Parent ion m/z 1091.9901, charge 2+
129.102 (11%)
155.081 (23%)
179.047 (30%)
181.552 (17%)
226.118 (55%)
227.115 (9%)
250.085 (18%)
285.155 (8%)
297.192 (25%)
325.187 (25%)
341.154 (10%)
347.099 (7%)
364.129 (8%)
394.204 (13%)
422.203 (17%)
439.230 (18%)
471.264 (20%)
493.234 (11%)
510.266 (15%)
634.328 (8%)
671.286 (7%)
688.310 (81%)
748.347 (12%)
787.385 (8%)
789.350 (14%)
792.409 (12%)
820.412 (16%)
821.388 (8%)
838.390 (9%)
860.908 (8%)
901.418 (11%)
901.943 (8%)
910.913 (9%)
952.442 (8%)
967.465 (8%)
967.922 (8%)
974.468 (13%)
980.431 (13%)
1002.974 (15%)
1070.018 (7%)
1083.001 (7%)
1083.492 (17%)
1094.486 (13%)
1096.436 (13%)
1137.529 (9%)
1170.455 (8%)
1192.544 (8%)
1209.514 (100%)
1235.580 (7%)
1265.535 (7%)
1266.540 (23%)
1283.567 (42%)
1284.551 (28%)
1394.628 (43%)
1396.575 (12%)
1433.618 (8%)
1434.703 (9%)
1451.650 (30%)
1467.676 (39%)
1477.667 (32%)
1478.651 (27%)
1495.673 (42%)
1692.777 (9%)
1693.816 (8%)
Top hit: INSRYWC[Carbamidomethyl]NDGKTPGAVNAC[Carbamidomethyl], confident, 99%
Modifications: carbamidomethylation on C7 and carbamidomethylation on C19
Theoretical neutral mass: 2181.9684 Da
Cleavages seen: 13 of 18
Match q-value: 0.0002
Protein match: Lysozyme C (LYZ, P61626)
Location: 77-95
Organism: Homo sapiens
Observed mass: 2181.966 Da
What each peak is:
y_1 179.047
y_2 250.085
y_3 364.129
y_7 688.310
y_8 789.350
y_10 974.468
b_4 471.264
b_5 634.328
b_6 820.412
b_7 980.431
b_8 1094.486
b_9 1209.514
b_10 1266.540
b_11 1394.628
b_12 1495.673
b_12^2 748.347
b_15^2 860.908
b_17^2 967.465
b_18^2 1002.974
y_3-17 347.099
y_7-17 671.286
b_12-18 1477.667
b_12-17 1478.651
b_16-18^2 901.418
a_7 952.442
a_12 1467.676
parent-18^2 1083.001
parent-17^2 1083.492
internal-PG 155.081
internal-PGA 226.118
internal-AVN 285.155
internal-PGAV 325.187
internal-PGAVN 439.230
internal-PGAVNA 510.266

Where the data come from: Species: Homo sapiens. Experimental condition: material: tear fluid; extract: endogenous peptides (10 kDa filtrate). Proteolytic digestion was not part of the sample preparation. Note that the data were acquired on Orbitrap Eclipse with HCD fragmentation.